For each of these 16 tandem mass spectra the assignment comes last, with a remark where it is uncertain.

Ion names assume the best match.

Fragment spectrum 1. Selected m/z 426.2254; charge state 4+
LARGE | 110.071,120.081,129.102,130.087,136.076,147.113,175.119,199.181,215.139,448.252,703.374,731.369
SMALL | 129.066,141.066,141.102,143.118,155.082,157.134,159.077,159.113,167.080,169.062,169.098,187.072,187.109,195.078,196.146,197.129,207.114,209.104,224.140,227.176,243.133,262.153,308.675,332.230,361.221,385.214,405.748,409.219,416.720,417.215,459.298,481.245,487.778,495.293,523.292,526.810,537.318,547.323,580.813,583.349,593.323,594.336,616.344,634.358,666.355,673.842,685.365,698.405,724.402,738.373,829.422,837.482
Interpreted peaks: 147.11 = y1 | 332.23 = y2 | 495.29 = y3 | 724.40 = y5 | 837.48 = y6 | 487.78 = y7^2+ | 523.29 = y8^2+ | 580.81 = y9^2+ | 673.84 = y11^2+ | 738.37 = y12^2+ | 227.18 = b2 | 129.10 = y1-18 | 130.09 = y1-17 | 199.18 = a2 | 110.07 = imm(H) | 136.08 = imm(Y)
Peptide candidates:
  LLEGEDAHLTQYK[+57.0215]K - 90%
PTMs: carbamidomethylation on K13; Monoisotopic mass: 1700.8733 Da; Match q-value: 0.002; Species: Homo sapiens; Neutral mass: 1700.872 Da

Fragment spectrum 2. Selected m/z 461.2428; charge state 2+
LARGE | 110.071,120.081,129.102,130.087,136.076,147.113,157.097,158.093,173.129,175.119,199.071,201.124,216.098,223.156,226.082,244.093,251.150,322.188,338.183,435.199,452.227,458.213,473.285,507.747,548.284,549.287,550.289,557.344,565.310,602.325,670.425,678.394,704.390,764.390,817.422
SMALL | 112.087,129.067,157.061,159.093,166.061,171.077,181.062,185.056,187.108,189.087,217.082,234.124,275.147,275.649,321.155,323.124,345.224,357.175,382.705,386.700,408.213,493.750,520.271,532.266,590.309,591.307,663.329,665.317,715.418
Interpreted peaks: 175.12 = y1 | 338.18 = y2 | 452.23 = y3 | 565.31 = y4 | 678.39 = y5 | 244.09 = b2 | 357.18 = b3 | 158.09 = y1-17 | 321.16 = y2-17 | 435.20 = y3-17 | 548.28 = y4-17 | 226.08 = b2-18 | 216.10 = a2 | 112.09 = imm(R-17) | 136.08 = imm(Y)
Peptide candidates:
  N[+0.9840]QLLNYR - 70%
  NQ[+0.9840]LLNYR - 30%
Localization is not certain.
Species: Homo sapiens; Neutral mass: 920.471 Da

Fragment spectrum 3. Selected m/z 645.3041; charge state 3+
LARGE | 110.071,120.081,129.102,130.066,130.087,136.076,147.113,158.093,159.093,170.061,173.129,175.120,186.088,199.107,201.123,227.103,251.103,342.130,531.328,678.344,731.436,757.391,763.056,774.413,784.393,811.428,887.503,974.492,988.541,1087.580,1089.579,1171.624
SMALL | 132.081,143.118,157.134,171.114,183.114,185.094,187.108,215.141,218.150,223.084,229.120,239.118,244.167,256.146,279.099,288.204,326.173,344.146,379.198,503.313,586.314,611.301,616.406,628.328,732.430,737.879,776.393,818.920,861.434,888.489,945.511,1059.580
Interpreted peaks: 147.11 = y1 | 531.33 = y4 | 774.41 = y6 | 887.50 = y7 | 988.54 = y8 | 1089.58 = y9 | 279.10 = b2 | 129.10 = y1-18 | 130.09 = y1-17 | 757.39 = y6-17 | 379.20 = y6-17^2+ | 251.10 = a2 | 110.07 = imm(H) | 136.08 = imm(Y)
Peptide candidates:
  DYSH[+15.9949]YYTTIQDLRDK - 70%
  something else - 30%
Neutral mass: 1932.890 Da

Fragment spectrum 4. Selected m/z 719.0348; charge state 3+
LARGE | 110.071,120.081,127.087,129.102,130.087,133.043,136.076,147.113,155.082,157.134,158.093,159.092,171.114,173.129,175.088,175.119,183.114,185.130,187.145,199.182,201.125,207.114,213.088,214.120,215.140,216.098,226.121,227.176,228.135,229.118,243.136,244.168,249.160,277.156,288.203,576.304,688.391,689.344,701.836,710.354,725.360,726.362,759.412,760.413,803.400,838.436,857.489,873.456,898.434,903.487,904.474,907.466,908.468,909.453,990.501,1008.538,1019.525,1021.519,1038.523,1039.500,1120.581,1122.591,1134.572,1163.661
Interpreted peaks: 147.11 = y1 | 688.39 = y6 | 759.41 = y7 | 903.49 = y9 | 990.50 = y10 | 1134.57 = y12 | 185.13 = b2 | 908.47 = b8 | 1021.52 = b9 | 129.10 = y1-18 | 130.09 = y1-17 | 157.13 = a2 | 159.09 = imm(W)
Peptide candidates:
  IAW[+15.9949]PPPTELGSSGSALEEGIK - 20%
  IAWP[+15.9949]PPTELGSSGSALEEGIK - 5%
  IAWPP[+15.9949]PTELGSSGSALEEGIK - 5%
  IAWPPP[+15.9949]TELGSSGSALEEGIK - 5%
  something else - 65%
Localization is not certain.
Neutral mass: 2154.083 Da

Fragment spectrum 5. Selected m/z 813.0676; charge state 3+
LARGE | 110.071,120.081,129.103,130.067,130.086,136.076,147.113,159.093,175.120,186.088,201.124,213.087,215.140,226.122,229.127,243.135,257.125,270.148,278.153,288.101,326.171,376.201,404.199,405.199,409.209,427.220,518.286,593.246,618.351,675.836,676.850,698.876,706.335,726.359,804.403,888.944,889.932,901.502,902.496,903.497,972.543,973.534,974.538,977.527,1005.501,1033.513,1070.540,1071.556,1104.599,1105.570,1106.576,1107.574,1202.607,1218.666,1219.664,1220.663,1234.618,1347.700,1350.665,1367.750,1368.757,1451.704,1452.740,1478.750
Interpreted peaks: 175.12 = y1 | 593.25 = y5 | 706.34 = y6 | 1005.50 = y8 | 1350.67 = y11 | 675.84 = y11^2+ | 1451.70 = y12 | 726.36 = y12^2+ | 888.94 = y15^2+ | 243.14 = b2 | 215.14 = a2 | 326.17 = int. LPD | 427.22 = int. PDLT | 120.08 = imm(F)
Peptide candidates:
  LEMSSLPDLTPTFNK[+57.0215]LC[+57.0215]GNSR - 40%
  something else - 60%
Neutral mass: 2436.181 Da

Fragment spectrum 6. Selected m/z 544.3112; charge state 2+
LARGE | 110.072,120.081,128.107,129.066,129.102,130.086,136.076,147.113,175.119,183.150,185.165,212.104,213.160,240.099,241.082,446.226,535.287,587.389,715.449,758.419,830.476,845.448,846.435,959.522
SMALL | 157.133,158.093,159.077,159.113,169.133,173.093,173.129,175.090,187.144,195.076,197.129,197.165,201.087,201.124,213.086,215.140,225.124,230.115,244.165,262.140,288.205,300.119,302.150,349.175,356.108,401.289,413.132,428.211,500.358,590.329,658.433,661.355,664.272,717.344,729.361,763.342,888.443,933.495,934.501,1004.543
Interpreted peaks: 147.11 = y1 | 262.14 = y2 | 349.18 = y3 | 446.23 = y4 | 846.44 = y7 | 959.52 = y8 | 129.10 = y1-18 | 130.09 = y1-17 | 428.21 = y4-18 | 729.36 = y6-18
Peptide candidates:
  KLVW[+15.9949]VPSDK - 70%
  something else - 30%
Neutral mass: 1086.608 Da

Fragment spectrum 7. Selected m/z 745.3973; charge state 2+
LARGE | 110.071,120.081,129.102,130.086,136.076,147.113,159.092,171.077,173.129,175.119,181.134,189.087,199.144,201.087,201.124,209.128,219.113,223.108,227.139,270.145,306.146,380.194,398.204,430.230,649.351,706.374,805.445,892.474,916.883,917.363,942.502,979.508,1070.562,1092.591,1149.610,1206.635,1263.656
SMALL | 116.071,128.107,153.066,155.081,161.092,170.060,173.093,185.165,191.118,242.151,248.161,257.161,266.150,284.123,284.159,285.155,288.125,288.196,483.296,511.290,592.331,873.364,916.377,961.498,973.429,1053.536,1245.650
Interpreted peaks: 147.11 = y1 | 592.33 = y6 | 649.35 = y7 | 706.37 = y8 | 805.45 = y9 | 892.47 = y10 | 979.51 = y11 | 1092.59 = y12 | 1149.61 = y13 | 1206.64 = y14 | 1263.66 = y15 | 227.14 = b2 | 284.16 = b3 | 398.20 = b5 | 511.29 = b6 | 129.10 = y1-18 | 130.09 = y1-17 | 961.50 = y11-18 | 1245.65 = y15-18 | 209.13 = b2-18 | 266.15 = b3-18 | 380.19 = b5-18 | 199.14 = a2 | 483.30 = a6 | 161.09 = int. ST-28 | 171.08 = int. ST-18 | 173.13 = int. LS-28 | 189.09 = int. ST | 201.12 = int. LS | 285.16 = int. IGGG
Peptide candidates:
  [+42.0106]-AIGGGLSSVGGGSSTIK - 35%
  something else - 65%
Neutral mass: 1488.780 Da

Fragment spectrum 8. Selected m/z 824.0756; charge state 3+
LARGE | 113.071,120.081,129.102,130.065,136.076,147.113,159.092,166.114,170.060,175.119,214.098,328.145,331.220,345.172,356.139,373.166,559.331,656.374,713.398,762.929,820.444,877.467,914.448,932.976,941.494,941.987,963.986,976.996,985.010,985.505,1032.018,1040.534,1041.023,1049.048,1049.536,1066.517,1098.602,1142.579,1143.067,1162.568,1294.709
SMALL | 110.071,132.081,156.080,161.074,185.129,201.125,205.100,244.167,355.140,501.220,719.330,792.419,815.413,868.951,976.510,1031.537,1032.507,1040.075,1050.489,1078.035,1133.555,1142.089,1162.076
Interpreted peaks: 175.12 = y1 | 331.22 = y2 | 166.11 = y2^2+ | 559.33 = y4 | 656.37 = y11^2+ | 713.40 = y12^2+ | 762.93 = y13^2+ | 820.44 = y14^2+ | 877.47 = y15^2+ | 941.99 = y16^2+ | 985.51 = y17^2+ | 1049.54 = y18^2+ | 1142.58 = y19^2+ | 373.17 = b2 | 501.22 = b3 | 1098.60 = y9-17 | 1294.71 = y11-17 | 868.95 = y15-17^2+ | 932.98 = y16-18^2+ | 976.51 = y17-18^2+ | 977.00 = y17-17^2+ | 1040.53 = y18-18^2+ | 1041.02 = y18-17^2+ | 1133.56 = y19-18^2+ | 345.17 = a2 | 201.13 = int. SL | 159.09 = imm(W)
Peptide candidates:
  WWQSQ[+0.9840]NDVNPVSLQLDLDRR - 75%
  WWQ[+0.9840]SQNDVNPVSLQLDLDRR - 15%
  WWQSQN[+0.9840]DVNPVSLQLDLDRR - 5%
Localization is not certain.
Species: Homo sapiens; Neutral mass: 2469.205 Da

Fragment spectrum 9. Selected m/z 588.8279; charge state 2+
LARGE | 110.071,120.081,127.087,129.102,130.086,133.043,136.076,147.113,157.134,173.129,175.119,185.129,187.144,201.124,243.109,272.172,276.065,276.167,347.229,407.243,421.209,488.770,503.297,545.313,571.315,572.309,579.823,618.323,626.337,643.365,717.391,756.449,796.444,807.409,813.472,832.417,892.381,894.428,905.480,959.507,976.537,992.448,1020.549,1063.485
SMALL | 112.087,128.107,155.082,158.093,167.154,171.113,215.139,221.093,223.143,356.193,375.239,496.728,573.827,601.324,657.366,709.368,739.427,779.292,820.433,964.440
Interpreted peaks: 175.12 = y1 | 272.17 = y2 | 643.37 = y6 | 756.45 = y7 | 813.47 = y8 | 407.24 = y8^2+ | 976.54 = y9 | 488.77 = y9^2+ | 545.31 = y10^2+ | 201.12 = b2 | 421.21 = b4 | 905.48 = b9 | 158.09 = y1-17 | 626.34 = y6-17 | 739.43 = y7-17 | 796.44 = y8-17 | 959.51 = y9-17 | 173.13 = a2 | 579.82 = p-18^2+ | 171.11 = int. GL | 221.09 = int. YG | 112.09 = imm(R-17) | 136.08 = imm(Y)
Peptide candidates:
  SLYGLGASRPR - 99%
PTMs: none; Monoisotopic mass: 1175.6411 Da; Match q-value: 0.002; Species: Homo sapiens; Neutral mass: 1175.641 Da; Peptide ends: one end was not made by the enzyme

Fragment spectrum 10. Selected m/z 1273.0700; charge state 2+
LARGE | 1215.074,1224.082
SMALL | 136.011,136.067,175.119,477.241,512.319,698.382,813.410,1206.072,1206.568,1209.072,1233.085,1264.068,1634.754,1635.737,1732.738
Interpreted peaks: 175.12 = y1 | 477.24 = y4 | 1732.74 = y16 | 512.32 = b4 | 698.38 = b6 | 813.41 = b7 | 1634.75 = y16-98 | 1224.08 = p-98^2+ | 1264.07 = p-18^2+
Peptide candidates:
  RLLEGEDAHLS[+79.9663]SSQFSSGSQSSR - 10%
  RLLEGEDAHLSSSQFSS[+79.9663]GSQSSR - 10%
  RLLEGEDAHLSSS[+79.9663]QFSSGSQSSR - 10%
  RLLEGEDAHLSSSQFS[+79.9663]SGSQSSR - 10%
  something else - 60%
Localization is not certain.
Neutral mass: 2544.125 Da

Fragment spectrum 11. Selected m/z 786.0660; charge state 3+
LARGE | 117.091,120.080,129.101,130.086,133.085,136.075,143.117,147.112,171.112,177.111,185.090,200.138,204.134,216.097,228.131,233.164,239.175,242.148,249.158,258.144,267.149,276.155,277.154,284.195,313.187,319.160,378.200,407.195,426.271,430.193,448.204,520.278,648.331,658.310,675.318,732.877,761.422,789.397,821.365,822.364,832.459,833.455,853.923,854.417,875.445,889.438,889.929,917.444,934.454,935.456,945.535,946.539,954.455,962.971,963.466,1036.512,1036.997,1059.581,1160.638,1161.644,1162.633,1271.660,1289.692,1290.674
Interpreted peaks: 147.11 = y1 | 204.13 = y2 | 319.16 = y3 | 448.20 = y4 | 675.32 = y6 | 875.45 = y8 | 854.42 = y15^2+ | 889.93 = y16^2+ | 963.47 = y17^2+ | 1037.00 = y18^2+ | 171.11 = b2 | 284.20 = b3 | 129.10 = y1-18 | 130.09 = y1-17 | 430.19 = y4-18 | 658.31 = y6-17 | 954.46 = y17-18^2+ | 889.44 = b16-18^2+ | 143.12 = a2 | 120.08 = imm(F)
Peptide candidates:
  GLLFFAEN[+0.9840]GDRFISLNIEDGK - 85%
  something else - 15%
PTMs: deamidation on N8; Monoisotopic mass: 2355.1747 Da; Species: Homo sapiens; Neutral mass: 2355.176 Da

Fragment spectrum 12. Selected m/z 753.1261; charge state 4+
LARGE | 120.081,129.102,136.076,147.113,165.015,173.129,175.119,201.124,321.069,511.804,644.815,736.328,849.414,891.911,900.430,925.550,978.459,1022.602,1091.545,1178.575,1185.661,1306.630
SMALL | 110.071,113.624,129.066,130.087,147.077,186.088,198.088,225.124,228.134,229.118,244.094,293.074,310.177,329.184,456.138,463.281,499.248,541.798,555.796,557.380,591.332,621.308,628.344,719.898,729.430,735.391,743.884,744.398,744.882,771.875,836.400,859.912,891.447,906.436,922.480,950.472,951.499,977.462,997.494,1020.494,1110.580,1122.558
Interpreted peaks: 147.11 = y1 | 310.18 = y2 | 922.48 = y7 | 771.88 = y12^2+ | 836.40 = y13^2+ | 900.43 = y14^2+ | 997.49 = b9 | 499.25 = b9^2+ | 1110.58 = b10 | 555.80 = b10^2+ | 129.10 = y1-18 | 130.09 = y1-17 | 891.91 = y14-17^2+ | 244.09 = b3-18 | 906.44 = b16-18^2+ | 147.08 = a2 | 110.07 = imm(H) | 136.08 = imm(Y)
Peptide candidates:
  SSSIHKLEDLVQESM[+15.9949]EEKEELLQYK via the M+1 peak - 90%
PTMs: oxidation on M15; Monoisotopic mass: 3007.4696 Da; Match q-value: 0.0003; Species: Homo sapiens; Neutral mass: 3008.475 Da (M+1 peak)

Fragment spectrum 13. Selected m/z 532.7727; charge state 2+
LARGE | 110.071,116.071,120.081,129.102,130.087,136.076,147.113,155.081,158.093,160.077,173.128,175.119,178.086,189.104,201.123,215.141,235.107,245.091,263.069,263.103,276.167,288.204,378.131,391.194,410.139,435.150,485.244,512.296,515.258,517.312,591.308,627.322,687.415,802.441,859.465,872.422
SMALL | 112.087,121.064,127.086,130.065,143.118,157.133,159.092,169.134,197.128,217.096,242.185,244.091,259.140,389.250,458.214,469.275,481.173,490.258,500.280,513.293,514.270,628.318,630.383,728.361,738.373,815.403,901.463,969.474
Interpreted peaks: 175.12 = y1 | 276.17 = y2 | 389.25 = y3 | 517.31 = y4 | 687.42 = y6 | 802.44 = y7 | 859.47 = y8 | 263.10 = b2 | 378.13 = b3 | 435.15 = b4 | 158.09 = y1-17 | 259.14 = y2-17 | 500.28 = y4-17 | 245.09 = b2-18 | 872.42 = b8-18 | 178.09 = a1 | 235.11 = a2 | 197.13 = int. LT-18 | 215.14 = int. LT | 112.09 = imm(R-17) | 136.08 = imm(Y)
Peptide candidates:
  [+42.0106]-YGDGIQLTR - 90%
PTMs: acetylation on the N-terminus; Monoisotopic mass: 1063.5298 Da; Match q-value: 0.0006; Species: Homo sapiens; Neutral mass: 1063.531 Da

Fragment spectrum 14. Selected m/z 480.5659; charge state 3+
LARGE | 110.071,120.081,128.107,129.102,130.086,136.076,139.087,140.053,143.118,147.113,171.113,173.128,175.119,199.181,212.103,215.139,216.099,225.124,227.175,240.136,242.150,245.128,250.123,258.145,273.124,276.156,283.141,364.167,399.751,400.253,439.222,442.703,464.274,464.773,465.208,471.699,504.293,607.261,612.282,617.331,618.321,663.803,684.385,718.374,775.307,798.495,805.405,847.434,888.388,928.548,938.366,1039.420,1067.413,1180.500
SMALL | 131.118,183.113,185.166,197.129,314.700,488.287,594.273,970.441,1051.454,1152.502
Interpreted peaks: 147.11 = y1 | 276.16 = y2 | 439.22 = y3 | 607.26 = y9^2+ | 663.80 = y10^2+ | 227.18 = b2 | 129.10 = y1-18 | 130.09 = y1-17 | 258.15 = y2-18 | 199.18 = a2 | 136.08 = imm(Y)
Peptide candidates:
  ILNEMRDQ[+0.9840]YEK - 55%
  ILN[+0.9840]EMRDQYEK - 40%
Localization is not certain.
Neutral mass: 1438.676 Da

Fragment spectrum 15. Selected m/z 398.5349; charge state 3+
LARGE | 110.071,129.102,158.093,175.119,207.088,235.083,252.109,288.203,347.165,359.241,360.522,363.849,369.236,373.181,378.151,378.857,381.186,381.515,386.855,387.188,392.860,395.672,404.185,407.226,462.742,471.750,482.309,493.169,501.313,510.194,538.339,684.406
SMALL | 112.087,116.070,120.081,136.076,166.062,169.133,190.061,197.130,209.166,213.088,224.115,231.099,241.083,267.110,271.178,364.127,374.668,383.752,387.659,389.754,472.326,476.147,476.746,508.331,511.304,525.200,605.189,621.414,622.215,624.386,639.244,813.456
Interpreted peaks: 175.12 = y1 | 288.20 = y2 | 684.41 = y6 | 813.46 = y7 | 407.23 = y7^2+ | 471.75 = y8^2+ | 360.52 = y9^3+ | 252.11 = b2 | 510.19 = b4 | 639.24 = b5 | 158.09 = y1-17 | 271.18 = y2-17 | 538.34 = y5-17 | 462.74 = y8-18^2+ | 235.08 = b2-17 | 364.13 = b3-17 | 493.17 = b4-17 | 622.22 = b5-17 | 224.12 = a2 | 392.86 = p-17^3+ | 110.07 = imm(H) | 112.09 = imm(R-17)
Peptide candidates:
  NHEEEVS[-18.0106]VLR - 85%
  something else - 15%
PTMs: dehydration on S7; Monoisotopic mass: 1192.5836 Da; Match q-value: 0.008; Species: Homo sapiens; Neutral mass: 1192.583 Da

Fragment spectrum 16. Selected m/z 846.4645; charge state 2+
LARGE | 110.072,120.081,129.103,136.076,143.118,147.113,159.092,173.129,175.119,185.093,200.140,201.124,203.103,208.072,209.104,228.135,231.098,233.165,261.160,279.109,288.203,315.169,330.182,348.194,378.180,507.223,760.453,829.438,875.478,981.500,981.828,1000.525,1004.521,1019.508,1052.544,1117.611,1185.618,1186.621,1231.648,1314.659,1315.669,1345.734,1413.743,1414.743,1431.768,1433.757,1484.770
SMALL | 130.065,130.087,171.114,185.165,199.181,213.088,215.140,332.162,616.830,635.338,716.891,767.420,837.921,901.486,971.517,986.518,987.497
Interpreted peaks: 175.12 = y1 | 760.45 = y6 | 875.48 = y7 | 1004.52 = y8 | 1117.61 = y9 | 1231.65 = y10 | 1431.77 = y12 | 261.16 = b2 | 348.19 = b3 | 986.52 = y8-18 | 987.50 = y8-17 | 1413.74 = y12-18 | 1414.74 = y12-17 | 330.18 = b3-18 | 233.17 = a2 | 173.13 = int. IS-28 | 200.14 = int. LN-28 | 201.12 = int. IS | 228.14 = int. LN | 315.17 = int. SLN | 120.08 = imm(F)
Peptide candidates:
  FISLNIEDGK[+57.0215]LMVR - 70%
  something else - 30%
Neutral mass: 1690.914 Da

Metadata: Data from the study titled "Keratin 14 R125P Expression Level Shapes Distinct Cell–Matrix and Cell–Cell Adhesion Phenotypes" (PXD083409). The analysed material came from Homo sapiens. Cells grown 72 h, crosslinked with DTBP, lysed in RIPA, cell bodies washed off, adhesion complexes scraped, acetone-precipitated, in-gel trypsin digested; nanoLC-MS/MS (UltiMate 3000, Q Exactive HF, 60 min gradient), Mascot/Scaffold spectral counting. Enzyme used for proteolysis: trypsin. Which instrument? Q Exactive HF.